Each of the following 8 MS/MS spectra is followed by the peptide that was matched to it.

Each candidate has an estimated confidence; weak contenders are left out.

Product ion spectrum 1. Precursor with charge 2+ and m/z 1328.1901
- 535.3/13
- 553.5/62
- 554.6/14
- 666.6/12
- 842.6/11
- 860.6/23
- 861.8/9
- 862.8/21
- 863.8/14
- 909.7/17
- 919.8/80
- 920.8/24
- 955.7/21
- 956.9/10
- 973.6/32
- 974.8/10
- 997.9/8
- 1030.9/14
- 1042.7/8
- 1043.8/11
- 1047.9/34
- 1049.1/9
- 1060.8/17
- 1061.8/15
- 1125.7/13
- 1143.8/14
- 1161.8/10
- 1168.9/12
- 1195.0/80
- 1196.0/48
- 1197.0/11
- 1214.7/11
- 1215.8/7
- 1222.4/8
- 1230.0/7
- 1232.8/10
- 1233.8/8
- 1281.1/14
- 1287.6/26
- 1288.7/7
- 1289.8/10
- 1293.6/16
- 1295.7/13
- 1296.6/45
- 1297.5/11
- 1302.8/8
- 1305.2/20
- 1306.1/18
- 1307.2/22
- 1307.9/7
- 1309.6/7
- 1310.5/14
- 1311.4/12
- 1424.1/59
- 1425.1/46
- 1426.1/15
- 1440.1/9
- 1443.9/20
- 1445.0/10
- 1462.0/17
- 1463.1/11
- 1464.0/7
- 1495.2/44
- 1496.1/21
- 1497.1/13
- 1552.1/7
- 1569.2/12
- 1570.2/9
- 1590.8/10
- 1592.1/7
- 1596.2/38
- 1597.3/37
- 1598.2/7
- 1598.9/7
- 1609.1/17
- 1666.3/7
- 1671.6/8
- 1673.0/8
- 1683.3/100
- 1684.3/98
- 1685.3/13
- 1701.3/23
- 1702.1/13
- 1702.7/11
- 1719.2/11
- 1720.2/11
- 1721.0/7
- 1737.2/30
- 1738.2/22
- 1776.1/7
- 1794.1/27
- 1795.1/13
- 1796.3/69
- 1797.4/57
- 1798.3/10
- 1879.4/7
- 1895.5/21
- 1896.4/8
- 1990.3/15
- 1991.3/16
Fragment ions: [(553.5, "y5"), (666.6, "y6 +L"), (862.8, "y8 +PV"), (919.8, "y9 +G"), (1047.9, "y10 +Q"), (1195.0, "y11 +F"), (1424.1, "y13 +TQ"), (1495.2, "y14 +A"), (1596.2, "y15 +T"), (1683.3, "y16 +S"), (1796.3, "y17 +L"), (1895.5, "y18 +V"), (1168.9, "y22++"), (535.3, "b5"), (860.6, "b8 +PEV"), (973.6, "b9 +L"), (1060.8, "b10 +S"), (1161.8, "b11 +T"), (1232.8, "b12 +A"), (1462.0, "b14 +TQ"), (1609.1, "b15 +F"), (1737.2, "b16 +Q"), (1794.1, "b17 +G"), (1990.3, "b19 +PV"), (1030.9, "y10-NH3"), (1666.3, "y16-NH3"), (842.6, "b8-H2O"), (955.7, "b9-H2O"), (1042.7, "b10-H2O"), (1043.8, "b10-NH3"), (1143.8, "b11-H2O"), (1214.7, "b12-H2O"), (1443.9, "b14-H2O"), (1590.8, "b15-H2O"), (1592.1, "b15-NH3"), (1776.1, "b17-H2O"), (554.6, "y5 M+1"), (861.8, "b8 M+1"), (863.8, "y8 M+1"), (920.8, "y9 M+1"), (974.8, "b9 M+1"), (1049.1, "y10 M+1"), (1196.0, "y11 M+1"), (1233.8, "b12 M+1"), (1425.1, "y13 M+1"), (1445.0, "b14-H2O M+1"), (1463.1, "b14 M+1"), (1496.1, "y14 M+1"), (1597.3, "y15 M+1"), (1684.3, "y16 M+1"), (1738.2, "b16 M+1"), (1795.1, "b17 M+1"), (1797.4, "y17 M+1"), (1896.4, "y18 M+1"), (1991.3, "b19 M+1")]
Best candidate: M(ox)GDSQPEVLSTATQFQGPVLPIVPK
Conf.: 99%
Monoisotopic mass: 2654.3626 Da; Explained intensity: 72%

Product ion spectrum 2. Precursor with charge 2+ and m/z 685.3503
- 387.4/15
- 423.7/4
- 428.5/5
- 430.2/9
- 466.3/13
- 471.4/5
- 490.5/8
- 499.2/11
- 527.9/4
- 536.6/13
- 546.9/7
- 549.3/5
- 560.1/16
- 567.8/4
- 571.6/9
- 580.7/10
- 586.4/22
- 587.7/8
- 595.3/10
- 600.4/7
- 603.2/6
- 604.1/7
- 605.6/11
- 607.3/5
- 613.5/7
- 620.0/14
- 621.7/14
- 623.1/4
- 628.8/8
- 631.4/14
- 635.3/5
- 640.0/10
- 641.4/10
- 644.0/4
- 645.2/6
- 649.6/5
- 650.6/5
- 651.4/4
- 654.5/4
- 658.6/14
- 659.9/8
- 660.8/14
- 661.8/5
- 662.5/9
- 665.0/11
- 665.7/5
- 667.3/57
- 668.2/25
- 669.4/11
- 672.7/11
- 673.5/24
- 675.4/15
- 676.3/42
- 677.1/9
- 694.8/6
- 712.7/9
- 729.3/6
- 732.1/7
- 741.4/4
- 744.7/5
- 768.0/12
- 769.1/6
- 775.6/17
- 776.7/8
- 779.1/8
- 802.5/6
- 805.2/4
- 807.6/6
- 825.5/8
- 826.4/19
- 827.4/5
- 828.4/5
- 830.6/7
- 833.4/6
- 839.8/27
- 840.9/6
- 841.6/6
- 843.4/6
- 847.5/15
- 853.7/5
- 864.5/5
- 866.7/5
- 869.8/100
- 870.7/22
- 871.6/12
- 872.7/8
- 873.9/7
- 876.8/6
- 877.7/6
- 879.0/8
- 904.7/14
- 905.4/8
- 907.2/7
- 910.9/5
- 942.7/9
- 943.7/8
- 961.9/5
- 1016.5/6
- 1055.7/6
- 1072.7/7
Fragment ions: [(466.3, "y3 +YQR"), (595.3, "y4 +E"), (942.7, "y7 +AYL"), (1055.7, "y8 +I"), (621.7, "y9++ +W"), (428.5, "b4"), (662.5, "b6 +AY"), (775.6, "b7 +L"), (904.7, "b8 +E"), (676.3, "parent-H2O++"), (776.7, "b7 M+1")]
Best candidate: GAWIAYLEYQR
Conf.: 90%
Monoisotopic mass: 1368.6826 Da; Explained intensity: 14%; Protein: PPM-type phosphatase domain-containing protein (SELMODRAFT_412874, D8RML5)

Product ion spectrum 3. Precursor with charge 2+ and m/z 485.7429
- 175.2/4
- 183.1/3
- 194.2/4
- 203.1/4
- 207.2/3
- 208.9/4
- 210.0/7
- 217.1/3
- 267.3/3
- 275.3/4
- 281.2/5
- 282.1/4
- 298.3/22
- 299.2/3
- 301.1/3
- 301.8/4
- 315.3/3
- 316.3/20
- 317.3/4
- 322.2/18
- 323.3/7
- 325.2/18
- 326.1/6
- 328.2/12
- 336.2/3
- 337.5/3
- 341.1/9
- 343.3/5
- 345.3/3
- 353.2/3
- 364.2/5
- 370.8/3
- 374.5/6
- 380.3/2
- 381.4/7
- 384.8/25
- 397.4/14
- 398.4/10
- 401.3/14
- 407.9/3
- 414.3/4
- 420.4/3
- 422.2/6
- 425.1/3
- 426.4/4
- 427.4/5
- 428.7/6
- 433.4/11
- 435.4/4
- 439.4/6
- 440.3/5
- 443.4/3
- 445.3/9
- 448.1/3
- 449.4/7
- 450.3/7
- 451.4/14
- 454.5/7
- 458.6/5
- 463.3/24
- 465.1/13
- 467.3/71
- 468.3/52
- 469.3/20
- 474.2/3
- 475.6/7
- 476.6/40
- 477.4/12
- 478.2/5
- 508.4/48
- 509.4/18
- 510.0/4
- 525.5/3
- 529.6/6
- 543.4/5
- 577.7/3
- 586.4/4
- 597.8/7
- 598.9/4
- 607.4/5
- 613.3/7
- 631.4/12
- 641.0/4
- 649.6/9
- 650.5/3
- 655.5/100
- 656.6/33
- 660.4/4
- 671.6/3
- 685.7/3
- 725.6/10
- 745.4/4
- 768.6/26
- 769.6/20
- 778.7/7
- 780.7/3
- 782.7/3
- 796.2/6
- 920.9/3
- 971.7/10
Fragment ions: [(322.2, "y2 +FR"), (508.4, "y3 +W"), (655.5, "y4 +F"), (768.6, "y5 +L"), (384.8, "y5++"), (203.1, "b2 +DS"), (316.3, "b3 +L"), (463.3, "b4 +F"), (649.6, "b5 +W"), (298.3, "b3-H2O"), (445.3, "b4-H2O"), (631.4, "b5-H2O"), (476.6, "parent-H2O++"), (509.4, "y3 M+1"), (650.5, "b5 M+1"), (656.6, "y4 M+1")]
Best candidate: DSLFWFR
Conf.: 99%
Monoisotopic mass: 969.4709 Da; Explained intensity: 40%; Protein: MLO-like protein (MLO, D8SGU5)

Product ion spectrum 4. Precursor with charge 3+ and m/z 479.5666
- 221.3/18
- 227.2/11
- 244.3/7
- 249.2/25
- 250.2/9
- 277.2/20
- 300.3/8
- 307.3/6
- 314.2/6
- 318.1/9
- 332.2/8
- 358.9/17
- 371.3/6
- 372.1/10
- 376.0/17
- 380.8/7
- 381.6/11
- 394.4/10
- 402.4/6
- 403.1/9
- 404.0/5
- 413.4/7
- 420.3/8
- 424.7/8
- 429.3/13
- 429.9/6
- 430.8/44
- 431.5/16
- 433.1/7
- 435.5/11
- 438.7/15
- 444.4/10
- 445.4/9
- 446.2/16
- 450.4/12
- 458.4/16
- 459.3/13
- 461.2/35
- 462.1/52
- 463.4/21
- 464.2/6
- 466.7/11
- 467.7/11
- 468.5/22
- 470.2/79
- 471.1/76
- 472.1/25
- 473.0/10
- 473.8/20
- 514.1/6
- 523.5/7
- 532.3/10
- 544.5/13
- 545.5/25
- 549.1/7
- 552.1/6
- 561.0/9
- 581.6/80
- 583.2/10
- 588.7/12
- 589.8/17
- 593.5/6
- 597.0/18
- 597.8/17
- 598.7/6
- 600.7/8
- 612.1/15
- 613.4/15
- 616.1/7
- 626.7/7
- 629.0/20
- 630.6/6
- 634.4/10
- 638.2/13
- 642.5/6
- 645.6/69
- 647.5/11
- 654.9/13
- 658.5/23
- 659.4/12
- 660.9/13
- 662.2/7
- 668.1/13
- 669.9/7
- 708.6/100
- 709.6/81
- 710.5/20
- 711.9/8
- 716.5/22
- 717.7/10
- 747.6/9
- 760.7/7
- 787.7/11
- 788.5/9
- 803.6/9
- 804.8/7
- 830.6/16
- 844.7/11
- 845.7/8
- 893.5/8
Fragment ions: [(716.5, "y6"), (358.9, "y6++"), (402.4, "y7++ +S"), (532.3, "y9++ +IF"), (430.8, "y11+++ +PE"), (634.4, "b5"), (893.5, "b8 +SGD"), (227.2, "b2-H2O or y2-NH3"), (645.6, "y11++ or b11++"), (473.8, "parent-H2O+++")]
Best candidate: FPEIFSGDYHPK
Conf.: 90%
Monoisotopic mass: 1435.6772 Da; Explained intensity: 13%

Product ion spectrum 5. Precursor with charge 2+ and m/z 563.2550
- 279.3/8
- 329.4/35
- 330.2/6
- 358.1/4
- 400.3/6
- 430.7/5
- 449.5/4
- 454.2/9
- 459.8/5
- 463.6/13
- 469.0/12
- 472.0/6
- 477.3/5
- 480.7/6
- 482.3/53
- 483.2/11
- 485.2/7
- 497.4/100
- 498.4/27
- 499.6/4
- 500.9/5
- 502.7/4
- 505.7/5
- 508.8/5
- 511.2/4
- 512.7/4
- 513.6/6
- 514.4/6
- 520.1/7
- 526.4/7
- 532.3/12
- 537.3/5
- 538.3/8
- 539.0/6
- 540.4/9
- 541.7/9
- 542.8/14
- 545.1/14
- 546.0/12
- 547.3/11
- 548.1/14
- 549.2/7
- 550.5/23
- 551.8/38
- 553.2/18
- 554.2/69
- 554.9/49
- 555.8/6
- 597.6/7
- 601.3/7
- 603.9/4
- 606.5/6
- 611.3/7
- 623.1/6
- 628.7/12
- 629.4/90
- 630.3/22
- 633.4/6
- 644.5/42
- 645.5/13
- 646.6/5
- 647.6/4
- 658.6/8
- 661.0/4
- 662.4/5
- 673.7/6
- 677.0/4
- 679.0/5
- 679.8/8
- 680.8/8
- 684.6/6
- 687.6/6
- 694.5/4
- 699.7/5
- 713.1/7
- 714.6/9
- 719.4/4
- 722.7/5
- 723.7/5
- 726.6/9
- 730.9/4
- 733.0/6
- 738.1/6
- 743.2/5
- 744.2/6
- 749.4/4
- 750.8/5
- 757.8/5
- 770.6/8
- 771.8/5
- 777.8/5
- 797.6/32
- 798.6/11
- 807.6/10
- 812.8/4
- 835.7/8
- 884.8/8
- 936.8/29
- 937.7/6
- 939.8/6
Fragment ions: [(329.4, "y3 +PGR"), (400.3, "y4 +A"), (497.4, "y5 +P"), (644.5, "y6 +F"), (807.6, "y7 +Y"), (469.0, "y8++ +E"), (482.3, "b3 +(ac)-M(ox)EY"), (629.4, "b4 +F"), (797.6, "b6 +PA"), (611.3, "b4-H2O"), (454.2, "a3"), (554.2, "parent-H2O++"), (483.2, "b3 M+1"), (498.4, "y5 M+1"), (630.3, "b4 M+1"), (645.5, "y6 M+1"), (798.6, "b6 M+1")]
Best candidate: (ac)-M(ox)EYFPAPGR
Conf.: 99%
Monoisotopic mass: 1124.4961 Da; Explained intensity: 45%

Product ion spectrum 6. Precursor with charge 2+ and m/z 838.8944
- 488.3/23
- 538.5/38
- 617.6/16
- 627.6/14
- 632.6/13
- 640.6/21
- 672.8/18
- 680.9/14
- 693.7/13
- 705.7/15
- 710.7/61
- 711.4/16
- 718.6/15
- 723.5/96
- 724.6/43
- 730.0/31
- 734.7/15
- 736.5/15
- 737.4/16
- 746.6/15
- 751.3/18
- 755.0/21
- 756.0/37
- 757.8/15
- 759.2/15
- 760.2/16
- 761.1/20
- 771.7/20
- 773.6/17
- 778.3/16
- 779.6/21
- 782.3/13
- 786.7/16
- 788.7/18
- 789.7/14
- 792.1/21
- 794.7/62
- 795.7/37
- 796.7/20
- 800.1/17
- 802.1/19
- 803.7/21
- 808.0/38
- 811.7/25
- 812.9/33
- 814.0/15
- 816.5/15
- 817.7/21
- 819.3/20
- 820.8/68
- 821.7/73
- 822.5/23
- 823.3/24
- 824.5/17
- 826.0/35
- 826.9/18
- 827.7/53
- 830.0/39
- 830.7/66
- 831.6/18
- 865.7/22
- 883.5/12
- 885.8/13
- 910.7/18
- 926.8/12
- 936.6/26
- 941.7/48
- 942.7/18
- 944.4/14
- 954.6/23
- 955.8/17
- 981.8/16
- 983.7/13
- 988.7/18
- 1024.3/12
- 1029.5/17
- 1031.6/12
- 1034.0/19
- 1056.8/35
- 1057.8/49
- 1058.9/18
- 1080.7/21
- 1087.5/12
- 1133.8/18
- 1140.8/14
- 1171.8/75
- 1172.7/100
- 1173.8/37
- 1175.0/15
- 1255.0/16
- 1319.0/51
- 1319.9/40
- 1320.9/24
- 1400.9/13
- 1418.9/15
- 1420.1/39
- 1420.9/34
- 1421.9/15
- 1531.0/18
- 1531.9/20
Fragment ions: [(538.5, "y4"), (723.5, "y6 +GQ"), (794.7, "y7 +A"), (941.7, "y8 +F"), (1056.8, "y9 +D"), (1171.8, "y10 +D"), (1319.0, "y11 +F"), (710.7, "y12++ +T"), (760.2, "y13++ +V"), (788.7, "y14++ +G"), (736.5, "b7"), (954.6, "b9 +FA"), (1531.0, "b14"), (865.7, "b8-H2O"), (936.6, "b9-H2O"), (830.0, "parent-H2O++"), (724.6, "y6 M+1"), (795.7, "y7 M+1"), (942.7, "y8 M+1"), (1319.9, "y11 M+1"), (1531.9, "b14 M+1")]
Best candidate: TGVTFDDFAGQDYIK
Conf.: 99%
Monoisotopic mass: 1675.7730 Da; Explained intensity: 31%

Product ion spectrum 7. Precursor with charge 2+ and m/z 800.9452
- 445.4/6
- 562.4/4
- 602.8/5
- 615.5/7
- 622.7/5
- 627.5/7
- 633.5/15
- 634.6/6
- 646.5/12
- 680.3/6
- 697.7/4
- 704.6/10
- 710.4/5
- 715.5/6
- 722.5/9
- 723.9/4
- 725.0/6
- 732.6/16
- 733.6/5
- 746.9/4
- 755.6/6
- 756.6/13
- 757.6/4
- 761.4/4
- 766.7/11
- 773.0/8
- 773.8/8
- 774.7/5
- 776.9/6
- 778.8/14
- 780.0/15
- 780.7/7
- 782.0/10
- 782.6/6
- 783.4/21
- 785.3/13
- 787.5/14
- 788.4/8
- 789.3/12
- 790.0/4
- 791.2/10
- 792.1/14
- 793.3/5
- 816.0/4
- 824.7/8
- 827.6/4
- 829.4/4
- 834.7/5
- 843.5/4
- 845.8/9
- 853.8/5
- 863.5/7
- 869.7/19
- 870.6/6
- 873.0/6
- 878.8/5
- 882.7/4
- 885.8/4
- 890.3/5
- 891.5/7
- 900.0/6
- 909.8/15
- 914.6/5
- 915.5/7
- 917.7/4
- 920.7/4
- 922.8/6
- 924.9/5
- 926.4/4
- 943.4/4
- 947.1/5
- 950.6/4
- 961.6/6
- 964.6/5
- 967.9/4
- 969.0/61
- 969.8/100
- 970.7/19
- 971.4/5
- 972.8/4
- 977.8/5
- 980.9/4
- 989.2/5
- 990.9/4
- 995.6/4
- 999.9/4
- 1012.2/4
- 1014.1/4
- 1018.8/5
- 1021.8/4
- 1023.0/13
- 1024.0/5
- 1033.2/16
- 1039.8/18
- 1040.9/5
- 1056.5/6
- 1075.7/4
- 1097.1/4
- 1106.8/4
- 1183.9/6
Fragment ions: [(562.4, "y6"), (633.5, "y7 +A"), (732.6, "y8 +V"), (845.8, "y9 +I"), (756.6, "b7"), (869.7, "b8 +I"), (1039.8, "b10 +VA"), (615.5, "y7-H2O"), (715.5, "y8-NH3"), (1021.8, "b10-H2O"), (792.1, "parent-H2O++"), (634.6, "y7 M+1"), (733.6, "y8 M+1"), (757.6, "b7 M+1"), (870.6, "b8 M+1"), (1040.9, "b10 M+1")]
Best candidate: ITGEILEIVAGSTAQV
Conf.: 90%
Monoisotopic mass: 1599.8720 Da; Explained intensity: 18%; Protein: F-ATPase gamma subunit (SELMODRAFT_86664, D8R8H0)

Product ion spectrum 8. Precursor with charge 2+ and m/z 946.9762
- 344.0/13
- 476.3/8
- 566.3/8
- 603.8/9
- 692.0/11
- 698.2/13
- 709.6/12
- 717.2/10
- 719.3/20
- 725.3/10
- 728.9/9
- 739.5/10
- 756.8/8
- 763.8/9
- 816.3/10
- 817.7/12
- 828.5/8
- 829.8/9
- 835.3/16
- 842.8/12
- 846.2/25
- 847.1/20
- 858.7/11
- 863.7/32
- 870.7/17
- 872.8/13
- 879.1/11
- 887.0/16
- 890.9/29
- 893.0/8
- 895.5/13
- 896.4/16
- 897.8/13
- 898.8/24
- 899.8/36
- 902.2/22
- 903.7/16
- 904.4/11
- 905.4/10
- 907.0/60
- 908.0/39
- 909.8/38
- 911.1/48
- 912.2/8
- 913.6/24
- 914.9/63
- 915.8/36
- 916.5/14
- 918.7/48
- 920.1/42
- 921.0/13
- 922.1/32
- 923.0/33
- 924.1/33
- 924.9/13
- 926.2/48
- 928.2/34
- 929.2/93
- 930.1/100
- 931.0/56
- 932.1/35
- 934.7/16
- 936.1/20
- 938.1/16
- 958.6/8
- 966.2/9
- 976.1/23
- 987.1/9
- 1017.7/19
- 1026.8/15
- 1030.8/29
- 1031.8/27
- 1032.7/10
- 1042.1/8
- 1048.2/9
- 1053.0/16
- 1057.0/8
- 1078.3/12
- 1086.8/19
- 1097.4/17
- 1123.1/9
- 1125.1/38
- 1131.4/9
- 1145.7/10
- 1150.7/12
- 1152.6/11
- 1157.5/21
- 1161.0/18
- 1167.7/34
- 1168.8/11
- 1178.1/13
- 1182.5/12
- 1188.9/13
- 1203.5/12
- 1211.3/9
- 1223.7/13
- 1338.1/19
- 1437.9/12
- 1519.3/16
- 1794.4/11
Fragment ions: [(476.3, "y4"), (1030.8, "y9"), (1167.7, "y10 +H"), (719.3, "y13++ +VVA"), (890.9, "y17++"), (863.7, "b9"), (1188.9, "b12 +PID"), (916.5, "y8-NH3"), (1150.7, "y10-NH3"), (709.6, "b8-NH3"), (1057.0, "b11-NH3"), (938.1, "parent-H2O++"), (1168.8, "y10 M+1")]
Best candidate: LGQSAVVAHPIDNDSVDR
Conf.: 90%
Monoisotopic mass: 1891.9388 Da; Explained intensity: 11%

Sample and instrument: The sample is from Selaginella moellendorffii. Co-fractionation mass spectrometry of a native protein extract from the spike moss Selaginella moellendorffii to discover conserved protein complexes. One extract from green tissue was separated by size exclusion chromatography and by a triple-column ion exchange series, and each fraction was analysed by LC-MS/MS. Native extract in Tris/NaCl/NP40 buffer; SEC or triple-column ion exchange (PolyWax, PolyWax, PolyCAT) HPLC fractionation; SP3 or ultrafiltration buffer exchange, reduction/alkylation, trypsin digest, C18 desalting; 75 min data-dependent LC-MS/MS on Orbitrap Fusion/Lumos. Proteins were digested with trypsin. Data were collected on Orbitrap Fusion Lumos. MS2 resolution: low (0.5 m/z tolerance).